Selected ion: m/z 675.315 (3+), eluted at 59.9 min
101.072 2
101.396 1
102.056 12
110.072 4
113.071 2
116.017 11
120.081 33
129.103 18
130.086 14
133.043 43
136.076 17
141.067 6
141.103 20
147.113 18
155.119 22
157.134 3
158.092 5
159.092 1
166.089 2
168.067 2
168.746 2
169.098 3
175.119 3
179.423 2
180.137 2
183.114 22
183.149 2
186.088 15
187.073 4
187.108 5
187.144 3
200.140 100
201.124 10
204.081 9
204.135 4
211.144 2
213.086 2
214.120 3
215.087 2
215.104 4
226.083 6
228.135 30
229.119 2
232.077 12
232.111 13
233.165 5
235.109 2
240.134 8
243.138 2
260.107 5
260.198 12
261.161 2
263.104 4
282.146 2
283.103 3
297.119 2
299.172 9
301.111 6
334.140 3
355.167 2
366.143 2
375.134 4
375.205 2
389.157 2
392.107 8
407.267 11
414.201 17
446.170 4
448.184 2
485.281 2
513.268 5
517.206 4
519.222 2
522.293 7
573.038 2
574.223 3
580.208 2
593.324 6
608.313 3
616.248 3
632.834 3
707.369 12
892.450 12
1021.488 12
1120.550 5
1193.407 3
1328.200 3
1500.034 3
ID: NIADVC[Carbamidomethyl]AC[Carbamidomethyl]VENANADFIK (near certain)
Explained intensity: 70%; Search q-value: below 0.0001; Protein: Deoxyribose-phosphate aldolase (deoC, A0A0B7GYM3); Residues whose order the peaks leave open: N1-I2, C6-C8, N11-A12
Peak assignments:
  147.11 y1
  260.20 y2
  407.27 y3
  204.14 y3^2
  522.29 y4
  593.32 y5
  707.37 y6
  892.45 y8
  1021.49 y9
  1120.55 y10
  228.14 b2
  299.17 b3
  414.20 b4
  513.27 b5
  129.10 y1-18
  130.09 y1-17
  282.15 b3-17
  200.14 a2
  158.09 NA-28 internal
  186.09 NA internal
  187.07 AD internal
  187.11 DV-28 internal
  201.12 VE-28 internal
  204.08 C[Carbamidomethyl]A-28 internal
  215.10 DV internal
  229.12 VE internal
  232.08 C[Carbamidomethyl]A internal
  232.11 VC[Carbamidomethyl]-28 internal
  233.17 FI-28 internal
  235.11 DF-28 internal
  260.11 VC[Carbamidomethyl] internal
  261.16 FI internal
  263.10 DF internal
  334.14 ADF internal
  375.13 DVC[Carbamidomethyl] internal
  392.11 C[Carbamidomethyl]AC[Carbamidomethyl] internal
  446.17 ADVC[Carbamidomethyl] internal
  448.18 NADF internal
  102.06 immonium E
  120.08 immonium F
  133.04 immonium C(cam)

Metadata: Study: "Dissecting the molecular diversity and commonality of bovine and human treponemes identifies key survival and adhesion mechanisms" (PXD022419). Conditions of this sample: material: cell pellet. Proteolytic enzyme: trypsin. What were the spectra measured on? Q Exactive.